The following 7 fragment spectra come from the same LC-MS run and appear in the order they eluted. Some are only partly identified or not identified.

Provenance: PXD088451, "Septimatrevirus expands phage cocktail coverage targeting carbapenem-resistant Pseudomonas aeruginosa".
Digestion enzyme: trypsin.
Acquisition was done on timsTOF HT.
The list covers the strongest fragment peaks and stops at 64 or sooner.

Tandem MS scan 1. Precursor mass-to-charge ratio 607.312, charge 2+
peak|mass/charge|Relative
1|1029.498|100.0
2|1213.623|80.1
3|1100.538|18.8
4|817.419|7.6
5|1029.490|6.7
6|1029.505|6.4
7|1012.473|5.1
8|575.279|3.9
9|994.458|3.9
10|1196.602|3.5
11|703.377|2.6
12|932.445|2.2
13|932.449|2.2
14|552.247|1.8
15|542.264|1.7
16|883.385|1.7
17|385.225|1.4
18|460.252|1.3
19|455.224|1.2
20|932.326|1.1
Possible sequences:
#1 IAPDNKDGQQK (prob. 99%)
Explained intensity: 89%; Order taken from the database: G8-K11
What each peak is:
ion	m/z
int(PDNK)	455.224
y4	460.252
y10-NH3^2+	542.264
y5	575.279
y6	703.377
y7	817.419
y8	932.445
y9-NH3	1012.473
y9	1029.498
y10	1100.538
parent	1213.623

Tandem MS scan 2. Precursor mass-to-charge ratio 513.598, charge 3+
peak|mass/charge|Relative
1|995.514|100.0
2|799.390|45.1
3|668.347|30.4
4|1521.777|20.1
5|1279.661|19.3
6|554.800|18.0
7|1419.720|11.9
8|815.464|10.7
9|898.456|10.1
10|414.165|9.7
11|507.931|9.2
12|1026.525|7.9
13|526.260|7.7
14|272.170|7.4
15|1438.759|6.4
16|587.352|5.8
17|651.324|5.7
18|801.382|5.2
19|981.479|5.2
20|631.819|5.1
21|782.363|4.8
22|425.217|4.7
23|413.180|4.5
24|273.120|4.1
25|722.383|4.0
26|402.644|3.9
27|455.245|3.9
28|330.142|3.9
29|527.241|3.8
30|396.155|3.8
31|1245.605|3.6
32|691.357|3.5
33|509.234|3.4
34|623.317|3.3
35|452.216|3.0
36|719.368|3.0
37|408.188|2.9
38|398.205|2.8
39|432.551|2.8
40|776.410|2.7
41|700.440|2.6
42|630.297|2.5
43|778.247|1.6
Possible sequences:
#1 TGTGNLPVMND(-h2o)GKPR (prob. 80%)
What each peak is:
ion	m/z
y2	272.170
int(TGN)	273.120
int(GTGN)	330.142
b5-H2O	413.180
b5-NH3	414.165
b6-H2O	526.260
b6-NH3	527.241
y10^2+	554.800
b7-H2O	623.317
y12-NH3^2+	631.819
y6-NH3	651.324
y6	668.347
y14^2+	719.368
b8-H2O	722.383
y7-NH3	782.363
y7	799.390
y8	898.456
y9	995.514
y12	1279.661
y14-H2O	1419.720

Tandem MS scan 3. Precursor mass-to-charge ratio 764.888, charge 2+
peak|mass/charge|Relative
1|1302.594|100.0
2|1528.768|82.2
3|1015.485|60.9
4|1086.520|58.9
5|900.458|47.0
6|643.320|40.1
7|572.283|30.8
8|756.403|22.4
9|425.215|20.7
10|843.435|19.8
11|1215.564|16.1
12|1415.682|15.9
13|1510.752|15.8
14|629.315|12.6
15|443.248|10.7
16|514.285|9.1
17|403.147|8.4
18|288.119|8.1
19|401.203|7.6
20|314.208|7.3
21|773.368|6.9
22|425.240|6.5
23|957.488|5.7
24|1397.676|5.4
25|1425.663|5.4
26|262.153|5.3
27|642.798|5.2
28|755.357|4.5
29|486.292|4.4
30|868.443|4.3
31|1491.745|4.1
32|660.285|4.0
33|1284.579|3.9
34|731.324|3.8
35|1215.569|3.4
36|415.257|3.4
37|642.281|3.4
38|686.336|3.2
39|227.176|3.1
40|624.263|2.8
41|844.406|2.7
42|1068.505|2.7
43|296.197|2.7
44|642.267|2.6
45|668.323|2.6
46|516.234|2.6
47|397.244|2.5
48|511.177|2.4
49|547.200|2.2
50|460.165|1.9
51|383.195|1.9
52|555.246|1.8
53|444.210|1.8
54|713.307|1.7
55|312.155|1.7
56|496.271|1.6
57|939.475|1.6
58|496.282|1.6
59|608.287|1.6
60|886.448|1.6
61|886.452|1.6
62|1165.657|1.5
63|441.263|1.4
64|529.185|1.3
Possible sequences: none found

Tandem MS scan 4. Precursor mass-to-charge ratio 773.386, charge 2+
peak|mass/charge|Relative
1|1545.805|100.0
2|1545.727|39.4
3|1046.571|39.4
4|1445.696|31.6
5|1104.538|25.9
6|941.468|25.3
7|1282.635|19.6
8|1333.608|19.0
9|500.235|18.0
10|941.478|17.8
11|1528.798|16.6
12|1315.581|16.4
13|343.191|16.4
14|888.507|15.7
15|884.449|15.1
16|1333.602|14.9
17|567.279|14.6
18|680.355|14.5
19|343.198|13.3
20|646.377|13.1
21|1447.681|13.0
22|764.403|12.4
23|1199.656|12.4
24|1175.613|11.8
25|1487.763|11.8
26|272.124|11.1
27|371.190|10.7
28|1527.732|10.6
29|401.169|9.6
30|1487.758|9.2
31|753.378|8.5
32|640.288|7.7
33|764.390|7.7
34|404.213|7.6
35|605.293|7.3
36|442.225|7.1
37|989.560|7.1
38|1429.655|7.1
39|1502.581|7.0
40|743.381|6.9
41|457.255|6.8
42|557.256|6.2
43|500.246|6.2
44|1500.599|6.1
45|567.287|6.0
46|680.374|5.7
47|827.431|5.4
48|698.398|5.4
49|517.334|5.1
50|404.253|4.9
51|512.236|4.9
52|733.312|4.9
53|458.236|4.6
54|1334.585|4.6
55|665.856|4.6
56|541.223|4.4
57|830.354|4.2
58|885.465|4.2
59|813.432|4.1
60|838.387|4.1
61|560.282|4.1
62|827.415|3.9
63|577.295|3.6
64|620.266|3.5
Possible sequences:
#1 VLNN(deam)YGGFLYEQK (prob. 60%)
#2 VLN(deam)NYGGFLYEQK (prob. 40%)
These differ only in where the modification sits.
What each peak is under the best match:
ion	m/z
y3	404.213
b4	442.225
y4	567.279
a5	577.295
b5	605.293
y5	680.355
parent-H2O^2+	764.390
y6	827.431
y7	884.449
y8	941.468
y9	1104.538
y11-H2O	1315.581
y11	1333.608
y12-NH3	1429.655

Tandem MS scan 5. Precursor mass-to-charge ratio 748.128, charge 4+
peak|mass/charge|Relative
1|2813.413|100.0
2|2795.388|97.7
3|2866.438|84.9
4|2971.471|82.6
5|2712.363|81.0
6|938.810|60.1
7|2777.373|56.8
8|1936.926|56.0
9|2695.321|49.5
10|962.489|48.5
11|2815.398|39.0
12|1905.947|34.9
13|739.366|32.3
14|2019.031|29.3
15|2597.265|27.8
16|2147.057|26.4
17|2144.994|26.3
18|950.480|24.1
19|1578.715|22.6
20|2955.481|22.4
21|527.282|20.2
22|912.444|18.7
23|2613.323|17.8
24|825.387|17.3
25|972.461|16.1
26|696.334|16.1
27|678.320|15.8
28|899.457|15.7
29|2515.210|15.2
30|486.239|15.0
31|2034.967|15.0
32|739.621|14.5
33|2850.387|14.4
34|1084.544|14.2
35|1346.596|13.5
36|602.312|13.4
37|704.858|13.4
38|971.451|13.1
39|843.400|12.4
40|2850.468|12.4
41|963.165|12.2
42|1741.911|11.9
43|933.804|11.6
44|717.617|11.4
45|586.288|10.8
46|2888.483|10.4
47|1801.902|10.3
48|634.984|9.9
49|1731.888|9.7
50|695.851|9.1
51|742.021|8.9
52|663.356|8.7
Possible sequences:
#1 QHVETTFQISSLHWQNPEITHVVTAS (prob. 90%)
Explained intensity: 53%; Order taken from the database: Q1-T6, L12-N16, P17-V22, A25-S26
What each peak is:
ion	m/z
b8^2+	486.239
y10^2+	527.282
b10^2+	586.288
b6-H2O	678.320
b6	696.334
b7-H2O	825.387
b7	843.400
b8	971.451
b9	1084.544
y15	1731.888
y16-NH3	1801.902
y17	1905.947
b16	1936.926
y18	2019.031
b18-H2O	2144.994
y19	2147.057
b22	2613.323
b23-NH3	2695.321
b23	2712.363
b24-H2O	2795.388
b24	2813.413
b25-H2O	2866.438

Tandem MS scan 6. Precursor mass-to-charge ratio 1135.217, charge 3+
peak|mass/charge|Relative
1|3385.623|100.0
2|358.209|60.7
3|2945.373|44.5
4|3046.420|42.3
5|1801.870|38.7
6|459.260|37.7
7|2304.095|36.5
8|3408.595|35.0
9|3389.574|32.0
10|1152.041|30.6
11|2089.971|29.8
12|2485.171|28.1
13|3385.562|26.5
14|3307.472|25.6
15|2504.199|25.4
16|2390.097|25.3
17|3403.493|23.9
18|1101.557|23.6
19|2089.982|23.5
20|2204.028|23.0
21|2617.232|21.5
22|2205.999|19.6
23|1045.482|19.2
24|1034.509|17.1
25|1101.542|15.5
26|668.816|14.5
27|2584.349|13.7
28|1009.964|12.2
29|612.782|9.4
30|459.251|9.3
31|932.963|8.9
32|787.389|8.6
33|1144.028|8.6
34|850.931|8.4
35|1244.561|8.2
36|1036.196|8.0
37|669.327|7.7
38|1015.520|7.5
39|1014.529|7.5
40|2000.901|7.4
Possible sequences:
#1 MAVHDAASSNPAALFGYVSEANVSINN(deam)NVTPNK (prob. 50%)
#2 MAVHDAASSNPAALFGYVSEANVSINNN(deam)VTPNK (prob. 30%)
These differ only in where the modification sits.
What each peak is under the best match:
ion	m/z
y3	358.209
y4	459.260
b14^2+	668.816
y7	787.389
y16^2+	850.931
b20^2+	1009.964
y9	1014.529
y19^2+	1034.509
b21^2+	1045.482
y10	1101.557
b23^2+	1152.041
b20-H2O	2000.901
b21	2089.971
b22	2204.028
b24	2390.097
b25-H2O	2485.171
b26	2617.232
b29	2945.373
b30	3046.420

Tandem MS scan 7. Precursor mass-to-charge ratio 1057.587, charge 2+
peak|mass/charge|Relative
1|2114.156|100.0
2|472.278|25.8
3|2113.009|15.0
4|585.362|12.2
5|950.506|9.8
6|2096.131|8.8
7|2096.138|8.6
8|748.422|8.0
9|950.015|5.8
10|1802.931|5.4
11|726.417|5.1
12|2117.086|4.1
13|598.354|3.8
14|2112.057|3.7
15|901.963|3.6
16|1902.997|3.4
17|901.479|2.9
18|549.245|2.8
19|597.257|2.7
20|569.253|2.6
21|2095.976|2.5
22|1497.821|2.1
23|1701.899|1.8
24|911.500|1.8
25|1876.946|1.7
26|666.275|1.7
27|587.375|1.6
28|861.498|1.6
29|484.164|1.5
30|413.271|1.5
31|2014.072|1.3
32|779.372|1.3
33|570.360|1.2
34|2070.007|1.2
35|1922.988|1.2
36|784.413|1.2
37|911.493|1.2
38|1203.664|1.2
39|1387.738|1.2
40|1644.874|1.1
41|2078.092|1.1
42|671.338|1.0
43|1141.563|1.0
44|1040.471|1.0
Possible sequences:
#1 VLVTGQQGQN(deam)NLLYLPLDK (prob. 50%)
#2 VLVTGQQGQNN(deam)LLYLPLDK (prob. 45%)
These differ only in where the modification sits.
What each peak is under the best match:
ion	m/z
b4	413.271
y4	472.278
a6	570.360
y5	585.362
b6	598.354
b7	726.417
y6	748.422
y7	861.498
y16^2+	901.963
b9	911.493
y10	1203.664
y14	1644.874
y15	1701.899
y16	1802.931
parent	2114.156